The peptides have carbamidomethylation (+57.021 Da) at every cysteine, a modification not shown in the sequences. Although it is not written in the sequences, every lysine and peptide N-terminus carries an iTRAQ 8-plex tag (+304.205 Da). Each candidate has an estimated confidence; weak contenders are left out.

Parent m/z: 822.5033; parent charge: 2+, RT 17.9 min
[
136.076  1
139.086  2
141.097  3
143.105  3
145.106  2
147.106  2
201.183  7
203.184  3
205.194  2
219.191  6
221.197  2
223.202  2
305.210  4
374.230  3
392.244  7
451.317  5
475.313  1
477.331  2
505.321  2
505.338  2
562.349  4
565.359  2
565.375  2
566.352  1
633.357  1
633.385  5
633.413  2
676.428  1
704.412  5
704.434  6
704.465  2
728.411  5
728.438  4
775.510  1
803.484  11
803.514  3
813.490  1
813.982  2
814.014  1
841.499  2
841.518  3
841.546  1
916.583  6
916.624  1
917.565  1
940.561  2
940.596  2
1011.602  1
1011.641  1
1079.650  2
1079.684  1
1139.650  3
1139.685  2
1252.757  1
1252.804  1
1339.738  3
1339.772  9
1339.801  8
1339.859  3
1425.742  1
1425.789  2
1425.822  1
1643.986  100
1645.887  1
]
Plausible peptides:
- SLGAAVIYNK, probability 99%
PTMs: only the fixed ones
Formula: C61[13C]14H126N18[15N]2O20
Intensity explained: 62%
Backbone bonds with an ion: 9 of 9
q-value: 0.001
Peak identities:
mz,ion
1643.986,precursor
803.484,b(6)
392.244,b(1)
916.583,b(7)
704.434,b(5)
451.317,y(1)
633.385,b(4)
728.411,y(3)
562.349,b(3)
305.210,intact tag
841.518,y(4)
813.982,precursor-NH3^2
565.359,y(2)
1139.685,y(8)
940.561,y(5)
505.321,b(2)
477.331,a(2)
1079.650,b(8)
676.428,a(5)
1252.757,y(9)
136.076,Y immonium
1011.602,y(6)
813.490,precursor-H2O^2

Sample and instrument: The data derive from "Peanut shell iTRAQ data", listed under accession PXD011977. Sample from Arachis hypogaea. The sample: run type: fraction series; material: shell; extract: high-pH reversed-phase peptide fraction; itraq channels: mixed treatment conditions. Digested with trypsin. Which instrument? TripleTOF 5600.